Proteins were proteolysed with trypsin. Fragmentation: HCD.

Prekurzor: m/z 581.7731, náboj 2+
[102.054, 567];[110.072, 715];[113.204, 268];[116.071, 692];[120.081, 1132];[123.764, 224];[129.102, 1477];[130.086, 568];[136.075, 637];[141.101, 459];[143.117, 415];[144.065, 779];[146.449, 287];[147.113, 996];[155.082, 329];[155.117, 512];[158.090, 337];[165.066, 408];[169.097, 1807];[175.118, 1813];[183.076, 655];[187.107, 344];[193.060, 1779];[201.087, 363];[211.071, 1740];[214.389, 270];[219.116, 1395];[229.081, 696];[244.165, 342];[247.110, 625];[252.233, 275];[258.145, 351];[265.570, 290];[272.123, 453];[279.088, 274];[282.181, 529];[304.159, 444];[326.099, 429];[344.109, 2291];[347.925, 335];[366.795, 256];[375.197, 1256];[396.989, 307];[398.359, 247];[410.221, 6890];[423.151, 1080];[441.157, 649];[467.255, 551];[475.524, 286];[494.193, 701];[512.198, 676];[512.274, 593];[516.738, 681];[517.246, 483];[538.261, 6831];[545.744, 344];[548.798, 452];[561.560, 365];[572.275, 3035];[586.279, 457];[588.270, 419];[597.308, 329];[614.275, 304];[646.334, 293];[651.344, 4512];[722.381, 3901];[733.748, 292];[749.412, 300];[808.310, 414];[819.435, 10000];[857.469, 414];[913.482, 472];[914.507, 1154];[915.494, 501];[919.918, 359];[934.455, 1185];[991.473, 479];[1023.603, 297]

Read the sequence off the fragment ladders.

Precursor m/z = 581.7731, charge = 2+, neutral mass = 1161.532 Da.

Reading from the C-terminal end, the y series starts at water plus a proton (19.018):
y1 175.118: +156.100 = R
y2 304.159: +129.041 = E
y3 375.197: +71.038 = A
y4 538.261: +163.064 = Y
y5 651.344: +113.083 = L/I
y6 722.381: +71.037 = A
y7 819.435: +97.054 = P
y8 934.455: +115.020 = D
y9 991.473: +57.018 = G
Gap between the last y ion and the whole peptide (MH+): 171.07 = a gap that may be G + N (this step gives no order)

b series, N-terminal end first, starting from the mass of a proton (1.007):
b2 229.081: +228.074 = a gap that may be M + P, or N + N (this step gives no order)
b3 344.109: +115.028 = D
b4 441.157: +97.048 = P
b5 512.198: +71.041 = A

Combined: (171.07 Da)GDPALYAER. These steps give only the mass of each gap. Leu and Ile weigh the same, so both are written L.

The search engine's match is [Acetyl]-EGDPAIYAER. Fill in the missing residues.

[Acetyl]-E accounts for the 171.07 gap (calc. 171.053).
The peptide's calculated mass is 1161.530 Da.

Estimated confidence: confident
What each peak is: 175.12 = y1; 304.16 = y2; 375.20 = y3; 538.26 = y4; 651.34 = y5; 722.38 = y6; 819.44 = y7; 410.22 = y7²⁺; 934.46 = y8; 991.47 = y9; 229.08 = b2; 344.11 = b3; 441.16 = b4; 512.20 = b5; 158.09 = y1-NH3; 211.07 = b2-H2O; 326.10 = b3-H2O; 423.15 = b4-H2O; 144.07 = a1; 201.09 = a2; 141.10 = internal-PA-CO; 169.10 = internal-PA; 282.18 = internal-PAI; 102.05 = immonium E; 136.08 = immonium Y